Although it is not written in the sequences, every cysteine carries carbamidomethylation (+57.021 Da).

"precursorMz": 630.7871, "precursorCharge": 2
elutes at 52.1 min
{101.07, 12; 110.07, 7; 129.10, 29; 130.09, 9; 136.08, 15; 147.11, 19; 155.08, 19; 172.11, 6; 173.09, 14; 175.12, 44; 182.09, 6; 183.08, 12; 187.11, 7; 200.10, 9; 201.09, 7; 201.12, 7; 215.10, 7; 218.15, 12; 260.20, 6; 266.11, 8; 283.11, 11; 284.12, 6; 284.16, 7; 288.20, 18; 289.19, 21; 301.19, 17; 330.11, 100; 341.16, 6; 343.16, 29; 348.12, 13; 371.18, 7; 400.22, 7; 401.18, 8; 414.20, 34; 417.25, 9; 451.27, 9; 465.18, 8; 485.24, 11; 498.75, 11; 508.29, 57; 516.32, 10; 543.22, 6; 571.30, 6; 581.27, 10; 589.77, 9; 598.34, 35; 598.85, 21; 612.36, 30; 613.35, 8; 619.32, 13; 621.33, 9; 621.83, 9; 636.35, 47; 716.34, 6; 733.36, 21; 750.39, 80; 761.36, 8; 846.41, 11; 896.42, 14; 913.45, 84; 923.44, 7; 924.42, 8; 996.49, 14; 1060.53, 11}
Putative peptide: EAM(ox)YNQGYIR
Estimated confidence: 99%
Mods: oxidation on M3 | Theoretical neutral mass: 1259.5605 Da | Bond coverage: 8 of 9 | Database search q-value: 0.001 | Measured neutral mass: 1259.560 Da
Assigned peaks: 330.11 is b3-H2O; 913.45 is y7; 750.39 is y6; 508.29 is y4; 636.35 is y5; 175.12 is y1; 733.36 is y6-NH3; 288.20 is y2; 136.08 is immonium Y; 173.09 is a2; 996.49 is y8-CH4SO; 896.42 is y7-NH3; 619.32 is y5-NH3; 348.12 is b3; 101.07 is immonium Q; 183.08 is b2-H2O; 451.27 is y3; 201.09 is b2; 284.12 is b3-CH4SO

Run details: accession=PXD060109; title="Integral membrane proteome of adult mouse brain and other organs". Material from Mus musculus was analysed. Recorded for this sample: genotype: wild type; material: heart; extract: integral membrane fraction (carbonate-extracted); time: adult. The protease here was trypsin.